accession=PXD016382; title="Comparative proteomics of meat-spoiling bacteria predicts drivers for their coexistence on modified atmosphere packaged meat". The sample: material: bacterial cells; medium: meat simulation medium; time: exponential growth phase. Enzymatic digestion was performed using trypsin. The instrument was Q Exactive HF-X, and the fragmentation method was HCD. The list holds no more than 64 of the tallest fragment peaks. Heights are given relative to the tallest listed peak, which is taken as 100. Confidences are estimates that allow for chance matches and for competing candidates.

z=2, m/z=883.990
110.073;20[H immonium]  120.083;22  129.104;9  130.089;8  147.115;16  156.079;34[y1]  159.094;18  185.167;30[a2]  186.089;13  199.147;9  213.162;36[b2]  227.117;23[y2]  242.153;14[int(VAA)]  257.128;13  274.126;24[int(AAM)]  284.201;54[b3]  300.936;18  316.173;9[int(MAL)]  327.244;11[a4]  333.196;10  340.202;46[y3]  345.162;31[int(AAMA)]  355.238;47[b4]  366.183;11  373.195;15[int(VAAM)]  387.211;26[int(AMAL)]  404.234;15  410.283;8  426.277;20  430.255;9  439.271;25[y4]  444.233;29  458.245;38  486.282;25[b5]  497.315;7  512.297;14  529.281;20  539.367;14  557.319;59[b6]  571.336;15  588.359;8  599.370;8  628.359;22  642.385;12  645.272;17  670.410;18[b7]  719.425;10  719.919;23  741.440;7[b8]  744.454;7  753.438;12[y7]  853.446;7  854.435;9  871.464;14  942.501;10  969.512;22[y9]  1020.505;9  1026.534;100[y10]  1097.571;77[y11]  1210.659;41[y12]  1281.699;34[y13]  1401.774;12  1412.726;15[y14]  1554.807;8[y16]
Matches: {"IVAAMALAGSENSLVLAH": "secure, 99%"}
Modified residues: none
Chemical formula: C77H131N21O24S
Monoisotopic mass: 1765.9397 Da
Matched intensity: 63%
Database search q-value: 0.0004
Protein match: Aldehyde-alcohol dehydrogenase (adhE, A0AB35G039)
Location: 55-72
Order not fixed by the main ion series: I1-V2, S10-E11, N12-L14